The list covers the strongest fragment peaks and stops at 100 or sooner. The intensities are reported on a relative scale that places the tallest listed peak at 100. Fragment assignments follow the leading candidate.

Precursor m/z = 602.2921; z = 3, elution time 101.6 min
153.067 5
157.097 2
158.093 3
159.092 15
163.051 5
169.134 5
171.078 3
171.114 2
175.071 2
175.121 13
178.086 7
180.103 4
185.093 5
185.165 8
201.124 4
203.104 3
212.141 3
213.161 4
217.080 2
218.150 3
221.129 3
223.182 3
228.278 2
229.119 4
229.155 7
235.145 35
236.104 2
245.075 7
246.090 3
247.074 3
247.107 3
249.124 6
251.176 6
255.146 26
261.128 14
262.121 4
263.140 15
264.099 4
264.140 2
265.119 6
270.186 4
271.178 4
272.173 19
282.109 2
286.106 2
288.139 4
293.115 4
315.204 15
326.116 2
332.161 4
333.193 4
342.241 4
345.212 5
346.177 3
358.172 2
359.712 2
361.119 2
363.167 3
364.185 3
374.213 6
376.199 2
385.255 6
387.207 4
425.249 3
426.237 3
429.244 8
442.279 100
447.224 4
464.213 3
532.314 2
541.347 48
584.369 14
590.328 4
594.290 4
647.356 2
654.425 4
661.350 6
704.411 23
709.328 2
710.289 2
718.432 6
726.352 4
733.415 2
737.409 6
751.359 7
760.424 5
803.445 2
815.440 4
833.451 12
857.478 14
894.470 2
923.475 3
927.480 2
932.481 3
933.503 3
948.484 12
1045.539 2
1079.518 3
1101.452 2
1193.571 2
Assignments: 175.12 [y1 +R]; 272.17 [y2 +P]; 385.26 [y3 +L]; 442.28 [y4 +G]; 541.35 [y5 +V]; 271.18 [y5^2+]; 704.41 [y6 +Y]; 833.45 [y7 +E]; 948.48 [y8 +D]; 1079.52 [y9 +M]; 1193.57 [y10 +N]; 263.14 [b2 +YV]; 364.19 [b3 +T]; 726.35 [b6 +TFN]; 1101.45 [b9 +MDE]; 158.09 [y1-NH3]; 255.15 [y2-NH3]; 425.25 [y4-NH3]; 815.44 [y7-H2O]; 346.18 [b3-H2O]; 447.22 [b4-H2O]; 594.29 [b5-H2O]; 709.33 [b6-NH3]; 235.15 [a2]; 157.10 [internal VG]; 171.11 [internal GL]; 185.09 [internal TT-H2O]; 201.12 [internal VT]; 203.10 [internal TT]; 221.13 [internal TF-CO]; 246.09 [internal NM]; 247.07 [internal MD]; 249.12 [internal TF]; 262.12 [internal FN]; 265.12 [internal EY-CO]; 293.12 [internal EY]; 361.12 [internal NMD]; 363.17 [internal TFN]; 464.21 [internal TTFN]
What it could be:
- YVTTFNMDEYVGLPR	0.99
Mods: none | Calculated mass: 1803.8502 Da | Matched intensity: 59% | Protein: Glucosamine-6-phosphate isomerase (101746460, A0A8R2AKN6) | Protein positions: 65-79 | Organism: Bombyx mori | Observed mass: 1803.854 Da | Order not shown by the fragments: Y1-V2, T4-F5

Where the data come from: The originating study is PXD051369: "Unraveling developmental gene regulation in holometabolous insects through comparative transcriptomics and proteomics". The sample material stems from Bombyx mori. Sample details: material: whole animal; time: pupa, day 3 post-pupation; stage: pupa. Protease for the digest: trypsin. Peptides were fragmented with HCD and the spectra were recorded on Orbitrap Exploris 480.